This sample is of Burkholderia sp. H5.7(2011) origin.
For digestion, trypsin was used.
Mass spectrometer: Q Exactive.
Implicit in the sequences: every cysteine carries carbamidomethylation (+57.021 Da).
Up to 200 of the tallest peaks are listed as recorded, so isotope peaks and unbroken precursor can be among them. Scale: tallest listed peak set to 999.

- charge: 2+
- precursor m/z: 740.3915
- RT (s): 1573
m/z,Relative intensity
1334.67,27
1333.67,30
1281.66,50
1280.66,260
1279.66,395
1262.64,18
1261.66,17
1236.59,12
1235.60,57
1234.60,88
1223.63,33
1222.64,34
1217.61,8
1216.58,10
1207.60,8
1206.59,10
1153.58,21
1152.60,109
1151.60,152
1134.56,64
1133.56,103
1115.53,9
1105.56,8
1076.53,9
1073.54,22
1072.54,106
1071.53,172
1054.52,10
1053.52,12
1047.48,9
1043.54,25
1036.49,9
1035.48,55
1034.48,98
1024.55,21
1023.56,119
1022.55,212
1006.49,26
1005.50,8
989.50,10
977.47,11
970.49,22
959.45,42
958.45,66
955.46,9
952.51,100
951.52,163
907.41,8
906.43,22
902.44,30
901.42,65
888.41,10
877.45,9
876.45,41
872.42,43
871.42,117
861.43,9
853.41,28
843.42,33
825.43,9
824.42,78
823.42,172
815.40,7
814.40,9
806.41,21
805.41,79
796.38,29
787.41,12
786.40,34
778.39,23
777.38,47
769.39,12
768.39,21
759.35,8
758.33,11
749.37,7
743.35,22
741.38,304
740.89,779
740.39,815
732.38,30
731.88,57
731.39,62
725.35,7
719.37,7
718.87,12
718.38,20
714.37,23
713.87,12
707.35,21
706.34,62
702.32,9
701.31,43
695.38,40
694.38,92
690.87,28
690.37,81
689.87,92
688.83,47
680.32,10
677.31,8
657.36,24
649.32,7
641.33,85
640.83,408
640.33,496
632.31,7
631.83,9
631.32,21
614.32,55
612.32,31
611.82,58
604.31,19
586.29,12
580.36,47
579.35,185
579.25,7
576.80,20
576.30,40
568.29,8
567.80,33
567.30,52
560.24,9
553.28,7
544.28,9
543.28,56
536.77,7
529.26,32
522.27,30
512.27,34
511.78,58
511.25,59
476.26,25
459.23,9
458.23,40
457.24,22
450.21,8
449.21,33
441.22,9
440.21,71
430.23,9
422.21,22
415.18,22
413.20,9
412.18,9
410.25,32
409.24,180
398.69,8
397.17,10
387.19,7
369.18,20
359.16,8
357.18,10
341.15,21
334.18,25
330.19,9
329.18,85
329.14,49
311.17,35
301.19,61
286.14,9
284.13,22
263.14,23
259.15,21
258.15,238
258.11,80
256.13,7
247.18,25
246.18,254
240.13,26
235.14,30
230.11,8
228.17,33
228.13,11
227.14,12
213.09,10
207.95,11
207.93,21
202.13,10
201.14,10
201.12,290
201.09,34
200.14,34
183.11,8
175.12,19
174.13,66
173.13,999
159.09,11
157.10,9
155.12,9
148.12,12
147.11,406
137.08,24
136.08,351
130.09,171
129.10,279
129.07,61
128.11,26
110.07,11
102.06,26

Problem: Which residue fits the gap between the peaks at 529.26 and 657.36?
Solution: Difference 128.10, in line with lysine (K) (residue mass 128.09).

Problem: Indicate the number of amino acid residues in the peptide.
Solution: The peptide is 14 residues long.

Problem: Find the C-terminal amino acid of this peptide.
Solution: It is lysine (K).

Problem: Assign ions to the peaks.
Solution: 147.11 is y1 +K | 246.18 is y2 +V | 409.24 is y3 +Y | 579.35 is y5 +GI | 694.38 is y6 +D | 823.42 is y7 +E | 951.52 is y8 +K | 476.26 is y8²⁺ | 1022.55 is y9 +A | 511.78 is y9²⁺ | 1151.60 is y10 +E | 576.30 is y10²⁺ | 1222.64 is y11 +A | 611.82 is y11²⁺ | 1279.66 is y12 +G | 640.33 is y12²⁺ | 689.87 is y13²⁺ +V | 201.12 is b2 +TV | 258.15 is b3 +G | 329.18 is b4 +A | 458.23 is b5 +E | 529.26 is b6 +A | 657.36 is b7 +K | 786.40 is b8 +E | 901.42 is b9 +D | 958.45 is b10 +G | 1071.53 is b11 +I | 1234.60 is b12 +Y | 1333.67 is b13 +V | 129.10 is y1-H2O | 130.09 is y1-NH3 | 228.17 is y2-H2O | 805.41 is y7-H2O | 567.30 is y10-H2O²⁺ | 1261.66 is y12-H2O | 631.32 is y12-H2O²⁺ | 183.11 is b2-H2O | 240.13 is b3-H2O | 311.17 is b4-H2O | 440.21 is b5-H2O | 511.25 is b6-H2O | 768.39 is b8-H2O | 1053.52 is b11-H2O | 1216.58 is b12-H2O | 173.13 is a2 | 301.19 is a4 | 430.23 is a5 | 1043.54 is a11 | 731.39 is parent-H2O²⁺ | 740.39 is parent²⁺ | 129.07 is int GA | 157.10 is int VG | 200.14 is int AK | 201.09 is int AE | 228.13 is int VGA | 235.14 is int YV-CO | 258.11 is int GAE | 263.14 is int YV | 286.14 is int DGI | 329.14 is int GAEA | 334.18 is int GIY | 357.18 is int VGAE | 415.18 is int EDGI | 449.21 is int DGIY | 102.06 is immonium E | 136.08 is immonium Y | 137.08 is immonium Y 13C | 148.12 is y1 13C | 174.13 is a2 13C | 201.14 is int AK 13C | 202.13 is b2 13C | 247.18 is y2 13C | 259.15 is b3 13C | 330.19 is b4 13C | 410.25 is y3 13C | 441.22 is b5-H2O 13C | 450.21 is int DGIY 13C | 459.23 is b5 13C | 567.80 is y10-H2O²⁺ 13C | 576.80 is y10²⁺ 13C | 580.36 is y5 13C | 612.32 is y11²⁺ 13C | 640.83 is y12²⁺ 13C | 641.33 is y12²⁺ 13C2 | 690.37 is y13²⁺ 13C | 690.87 is y13²⁺ 13C2 | 695.38 is y6 13C | 731.88 is parent-H2O²⁺ 13C | 740.89 is parent²⁺ 13C | 769.39 is b8-H2O 13C | 787.41 is b8 13C | 824.42 is y7 13C | 825.43 is y7 13C2 | 952.51 is y8 13C | 1023.56 is y9 13C | 1054.52 is b11-H2O 13C | 1072.54 is b11 13C | 1073.54 is b11 13C2 | 1152.60 is y10 13C | 1235.60 is b12 13C | 1280.66 is y12 13C | 1281.66 is y12 13C2 | 1334.67 is b13 13C

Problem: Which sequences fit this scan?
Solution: {"TVGAEAKEDGIYVK": "high"}

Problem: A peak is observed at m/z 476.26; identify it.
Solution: m/z: 476.26 | Ion: y8²⁺ | Description: the last 8 residues (KEDGIYVK), charge 2+

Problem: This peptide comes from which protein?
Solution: Dihydrolipoyl dehydrogenase (lpdA, A0AAQ0FEN1, Burkholderia cepacia), residues 363 to 376 (other genes whose proteins hold it: 15).

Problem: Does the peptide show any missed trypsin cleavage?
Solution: Uncut after K7; total 1.

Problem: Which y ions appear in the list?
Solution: y1, y2, y3, y5, y6, y7, y8, y9, y10, y11, y12 and y13.